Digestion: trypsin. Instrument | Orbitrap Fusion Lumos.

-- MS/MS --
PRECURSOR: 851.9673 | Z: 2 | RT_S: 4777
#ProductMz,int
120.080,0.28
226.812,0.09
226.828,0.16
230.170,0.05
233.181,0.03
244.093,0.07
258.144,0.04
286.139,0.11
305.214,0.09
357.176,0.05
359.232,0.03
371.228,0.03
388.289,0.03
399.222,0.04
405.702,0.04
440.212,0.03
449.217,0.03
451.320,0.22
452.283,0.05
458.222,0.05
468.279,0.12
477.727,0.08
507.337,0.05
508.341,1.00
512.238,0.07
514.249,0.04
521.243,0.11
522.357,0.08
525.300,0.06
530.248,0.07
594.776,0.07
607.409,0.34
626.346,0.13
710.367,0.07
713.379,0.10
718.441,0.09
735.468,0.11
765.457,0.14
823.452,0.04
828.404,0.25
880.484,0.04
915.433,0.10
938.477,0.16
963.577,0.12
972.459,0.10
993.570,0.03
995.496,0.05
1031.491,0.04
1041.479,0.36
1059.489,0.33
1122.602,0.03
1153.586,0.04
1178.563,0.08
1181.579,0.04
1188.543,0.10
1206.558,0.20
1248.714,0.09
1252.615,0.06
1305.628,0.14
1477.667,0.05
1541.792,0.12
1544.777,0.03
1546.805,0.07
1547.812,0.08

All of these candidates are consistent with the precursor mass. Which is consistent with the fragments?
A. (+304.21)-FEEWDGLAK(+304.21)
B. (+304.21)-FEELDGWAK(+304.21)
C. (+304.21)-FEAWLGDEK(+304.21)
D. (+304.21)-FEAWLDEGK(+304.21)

Option B. For the b and y ions, the match counts are 8 for A, 13 for B, 4 for C and 5 for D.

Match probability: 99%
Explained peaks: 451.320 y1 +K(+304.21), 522.357 y2 +A, 765.457 y4 +GW, 880.484 y5 +D, 993.570 y6 +L, 1122.602 y7 +E, 452.283 b1 +(+304.21)-F, 710.367 b3 +EE, 823.452 b4 +L, 938.477 b5 +D, 995.496 b6 +G, 1181.579 b7 +W, 1252.615 b8 +A, 1153.586 a7, 120.080 imm(F), 305.214 tag ion